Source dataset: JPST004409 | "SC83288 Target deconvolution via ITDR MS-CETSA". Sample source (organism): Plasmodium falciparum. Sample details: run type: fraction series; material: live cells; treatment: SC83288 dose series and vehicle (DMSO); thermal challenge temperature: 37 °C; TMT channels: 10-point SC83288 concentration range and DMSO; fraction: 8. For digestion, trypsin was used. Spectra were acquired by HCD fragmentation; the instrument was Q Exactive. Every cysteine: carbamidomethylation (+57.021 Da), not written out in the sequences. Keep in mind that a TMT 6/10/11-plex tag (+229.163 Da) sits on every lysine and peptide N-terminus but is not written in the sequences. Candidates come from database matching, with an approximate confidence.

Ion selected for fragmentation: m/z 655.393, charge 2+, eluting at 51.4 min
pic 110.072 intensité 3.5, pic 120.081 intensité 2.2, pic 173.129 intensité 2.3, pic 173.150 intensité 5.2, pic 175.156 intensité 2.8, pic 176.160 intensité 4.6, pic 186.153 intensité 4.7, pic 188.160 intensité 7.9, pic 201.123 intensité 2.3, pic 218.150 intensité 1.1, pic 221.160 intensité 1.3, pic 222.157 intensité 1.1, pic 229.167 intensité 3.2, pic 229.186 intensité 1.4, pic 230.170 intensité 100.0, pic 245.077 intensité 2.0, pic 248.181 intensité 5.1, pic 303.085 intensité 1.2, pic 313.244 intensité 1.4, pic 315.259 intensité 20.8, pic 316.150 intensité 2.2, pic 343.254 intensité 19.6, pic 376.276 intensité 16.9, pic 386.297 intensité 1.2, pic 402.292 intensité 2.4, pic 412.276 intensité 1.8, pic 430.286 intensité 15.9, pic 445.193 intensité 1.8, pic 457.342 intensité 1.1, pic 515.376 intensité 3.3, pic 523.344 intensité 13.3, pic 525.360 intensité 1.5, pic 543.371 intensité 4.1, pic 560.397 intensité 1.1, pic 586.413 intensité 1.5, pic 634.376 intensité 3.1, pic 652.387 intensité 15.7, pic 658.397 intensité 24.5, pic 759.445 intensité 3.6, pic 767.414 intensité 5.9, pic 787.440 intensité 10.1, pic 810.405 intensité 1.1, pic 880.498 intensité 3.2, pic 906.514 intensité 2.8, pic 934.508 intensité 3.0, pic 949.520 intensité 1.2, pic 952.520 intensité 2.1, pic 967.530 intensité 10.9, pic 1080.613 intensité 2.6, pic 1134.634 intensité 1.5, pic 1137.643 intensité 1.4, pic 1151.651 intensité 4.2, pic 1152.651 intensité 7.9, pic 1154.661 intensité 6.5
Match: ISLDEFK
P(correct): 99%
Elemental formula: C55[13C]8H102N10[15N]2O17; Calculated mass: 1308.7695 Da; Bonds covered: 6 of 6; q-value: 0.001; Source protein: Endoplasmic reticulum-resident calcium binding protein (ERC, Q8IIR7); Protein positions: 192-198; Protein's organism: Plasmodium falciparum; Observed mass: 1308.771 Da
Fragment assignments: 230.170 intact tag | 658.397 b4 | 315.259 a1 | 343.254 b1 | 376.276 y1 | 430.286 b2 | 652.387 y3 | 523.344 y2 | 967.530 y6 | 787.440 b5 | 767.414 y4 | 543.371 b3 | 759.445 a5 | 515.376 a3 | 880.498 y5 | 634.376 y3-H2O | 934.508 b6 | 906.514 a6 | 402.292 a2 | 201.123 internal-SL | 173.129 internal-SL-CO | 120.081 imm. F | 316.150 internal-SLD | 245.077 internal-DE | 412.276 b2-H2O | 445.193 internal-SLDE | 525.360 b3-H2O | 949.520 y6-H2O